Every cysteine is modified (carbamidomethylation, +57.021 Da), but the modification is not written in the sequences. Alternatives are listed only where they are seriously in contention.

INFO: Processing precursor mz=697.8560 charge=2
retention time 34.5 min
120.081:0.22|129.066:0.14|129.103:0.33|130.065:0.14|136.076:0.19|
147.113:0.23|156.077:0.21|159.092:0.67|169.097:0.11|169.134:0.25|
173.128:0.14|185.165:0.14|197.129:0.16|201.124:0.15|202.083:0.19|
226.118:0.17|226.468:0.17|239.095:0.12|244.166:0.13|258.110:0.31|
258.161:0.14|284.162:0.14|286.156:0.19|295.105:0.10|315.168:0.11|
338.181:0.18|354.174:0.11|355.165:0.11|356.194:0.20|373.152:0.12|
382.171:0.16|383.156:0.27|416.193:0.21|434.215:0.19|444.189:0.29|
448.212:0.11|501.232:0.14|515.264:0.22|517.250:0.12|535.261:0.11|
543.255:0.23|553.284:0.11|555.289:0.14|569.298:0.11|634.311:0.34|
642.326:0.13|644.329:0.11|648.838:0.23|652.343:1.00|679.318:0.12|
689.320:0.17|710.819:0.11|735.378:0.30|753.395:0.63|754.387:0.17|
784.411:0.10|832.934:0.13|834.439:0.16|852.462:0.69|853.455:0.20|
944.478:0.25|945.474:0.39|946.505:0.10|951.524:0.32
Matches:
#1 AGEWVVTPGAAHTV: 99%
Elemental formula: C63H95N17O19; Share of listed intensity explained: 51%; Bonds covered: 8 of 13; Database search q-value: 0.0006; Precursor neutral mass: 1393.697 Da
Interpreted peaks: 129.066 = b2+, 159.092 = immonium W, 201.124 = y2-H2O+, 226.118 = int(PGA), 258.110 = b3+, 258.161 = int(WV-CO), 286.156 = int(WV), 338.181 = y3-H2O+, 356.194 = y3+, 373.152 = int(GEW), 416.193 = a4+, 434.215 = int(PGAAH), 444.189 = b4+, 515.264 = a5+, 535.261 = int(PGAAHT), 543.255 = b5+, 555.289 = y6+, 569.298 = y11++, 642.326 = b6+, 652.343 = y7+, 735.378 = y8-H2O+, 753.395 = y8+, 834.439 = y9-H2O+, 852.462 = y9+, 951.524 = y10+

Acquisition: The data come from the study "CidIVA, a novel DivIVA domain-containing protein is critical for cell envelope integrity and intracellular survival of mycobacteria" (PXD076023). Sample details: organism: Mycobacterium smegmatis; material: cell lysate immunoprecipitate; treatment: anti-FLAG pull-down; time: 12 h growth. Digestion of the proteins employed trypsin. The instrument was orbitrap, and the fragmentation method was HCD.